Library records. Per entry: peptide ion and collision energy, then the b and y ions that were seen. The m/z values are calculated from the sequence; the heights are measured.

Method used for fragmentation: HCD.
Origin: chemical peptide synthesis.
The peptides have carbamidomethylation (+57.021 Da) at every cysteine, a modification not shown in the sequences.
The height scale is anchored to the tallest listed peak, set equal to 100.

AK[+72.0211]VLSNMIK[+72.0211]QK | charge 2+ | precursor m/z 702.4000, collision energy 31
147.113 (20%) y1+
272.160 (100%) b2+
275.171 (8%) y2+
343.198 (3%) b6++
371.229 (35%) b3+
417.231 (5%) y6++
475.287 (32%) y3+
484.313 (8%) b4+
565.318 (2%) b9++
588.372 (8%) y4+
685.388 (7%) b6+
719.412 (3%) y5+
816.428 (3%) b7+
833.455 (15%) y6+
920.487 (22%) y7+
1033.571 (29%) y8+
1132.639 (38%) y9+

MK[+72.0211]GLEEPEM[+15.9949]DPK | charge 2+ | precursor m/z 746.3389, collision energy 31
147.113 (55%) y1+
244.166 (80%) y2+
332.164 (72%) b2+
359.193 (12%) y3+
389.185 (100%) b3+
431.187 (14%) y7++
502.269 (22%) b4+
506.228 (11%) y4+
552.250 (1%) y9++
635.271 (11%) y5+
680.819 (11%) y11++
732.323 (83%) y6+
760.355 (20%) b6+
861.366 (19%) y7+
986.450 (1%) b8+
990.408 (18%) y8+
1103.493 (15%) y9+
1133.485 (1%) b9+
1160.514 (52%) y10+
1360.630 (1%) y11+

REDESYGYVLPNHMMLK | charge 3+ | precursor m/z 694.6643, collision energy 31
147.113 (36%) y1+
260.197 (6%) y2+
286.151 (9%) b2+
330.172 (3%) y5++
390.662 (1%) b6++
391.237 (7%) y3+
401.178 (9%) b3+
419.172 (15%) b7++
435.720 (57%) y7++
492.262 (28%) y8++
500.704 (4%) b8++
522.278 (11%) y4+
530.221 (8%) b4+
541.796 (10%) y9++
550.238 (2%) b9++
617.253 (29%) b5+
651.839 (2%) y11++
659.337 (24%) y5+
712.328 (1%) b12++
733.370 (8%) y12++
773.380 (8%) y6+
780.316 (21%) b6+
780.857 (2%) b13++
837.337 (79%) b7+
846.378 (6%) b14++
870.432 (100%) y7+
911.898 (7%) b15++
968.440 (9%) b16++
983.516 (28%) y8+
1000.401 (88%) b8+
1082.585 (7%) y9+
1099.469 (54%) b9+
1212.553 (19%) b10+
1302.670 (1%) y11+
1423.649 (1%) b12+

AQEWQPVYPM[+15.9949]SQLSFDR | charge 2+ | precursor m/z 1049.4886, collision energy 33
175.119 (46%) y1+
200.103 (100%) b2+
290.146 (7%) y2+
329.146 (100%) b3+
437.214 (8%) y3+
515.225 (15%) b4+
524.246 (19%) y4+
548.758 (5%) y9++
637.330 (9%) y5+
643.283 (10%) b5+
852.421 (17%) y7+
999.456 (7%) y8+
1096.509 (41%) y9+
1259.573 (12%) y10+
1455.694 (41%) y12+